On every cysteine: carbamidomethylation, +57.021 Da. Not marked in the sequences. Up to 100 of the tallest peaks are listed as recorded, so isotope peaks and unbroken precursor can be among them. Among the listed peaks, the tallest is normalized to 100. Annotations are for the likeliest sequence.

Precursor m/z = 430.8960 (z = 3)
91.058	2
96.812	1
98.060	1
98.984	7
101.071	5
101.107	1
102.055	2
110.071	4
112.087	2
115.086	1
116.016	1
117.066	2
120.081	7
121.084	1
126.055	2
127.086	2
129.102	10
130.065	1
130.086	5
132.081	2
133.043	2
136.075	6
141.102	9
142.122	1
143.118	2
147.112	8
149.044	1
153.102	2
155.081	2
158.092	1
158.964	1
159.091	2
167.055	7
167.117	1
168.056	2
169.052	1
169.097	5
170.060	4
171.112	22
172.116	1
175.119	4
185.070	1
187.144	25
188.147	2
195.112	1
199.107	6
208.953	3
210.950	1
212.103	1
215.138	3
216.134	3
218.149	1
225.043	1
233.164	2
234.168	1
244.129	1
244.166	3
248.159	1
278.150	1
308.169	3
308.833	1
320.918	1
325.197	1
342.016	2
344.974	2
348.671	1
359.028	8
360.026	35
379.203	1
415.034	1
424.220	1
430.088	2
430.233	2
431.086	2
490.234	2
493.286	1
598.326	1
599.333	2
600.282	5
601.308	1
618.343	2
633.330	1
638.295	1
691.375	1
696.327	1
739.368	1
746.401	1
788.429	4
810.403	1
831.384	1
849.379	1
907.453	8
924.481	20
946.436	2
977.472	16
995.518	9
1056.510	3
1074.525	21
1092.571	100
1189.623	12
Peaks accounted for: y1 = 175.12, y8 = 924.48, y9 = 995.52, y10 = 1092.57, y11 = 1189.62, b2 = 199.11, y1-NH3 = 158.09, y6-NH3 = 739.37, y7-NH3 = 810.40, y8-NH3 = 907.45, b3-H2O = 278.15, a2 = 171.11, internal PA-CO = 141.10, internal PP-CO = 167.12, internal PA = 169.10, internal PP = 195.11, internal PAR = 325.20, internal PAPAR = 493.29, immonium R-NH3 = 112.09, immonium C(cam) = 133.04, a2+i = 172.12
Sequence: TPPAPARPPCAR
Estimated confidence: almost certain, 99%
Monoisotopic mass: 1289.6663 Da | Error: -0.1 ppm | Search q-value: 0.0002 | Protein: PILR alpha-associated neural protein (PIANP, Q8IYJ0) | Location: 38-49 | Organism: Homo sapiens | Precursor neutral mass: 1289.666 Da | Order taken from the database: P5-A11

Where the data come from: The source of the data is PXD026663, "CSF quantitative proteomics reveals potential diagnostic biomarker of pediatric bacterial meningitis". Taxon: Homo sapiens. Recorded for this sample: material: cerebrospinal fluid. Digestion of the proteins employed trypsin. Measurements were performed with Q Exactive as the instrument. Fragment peaks have been charge-reduced to 1+ wherever their charge could be determined.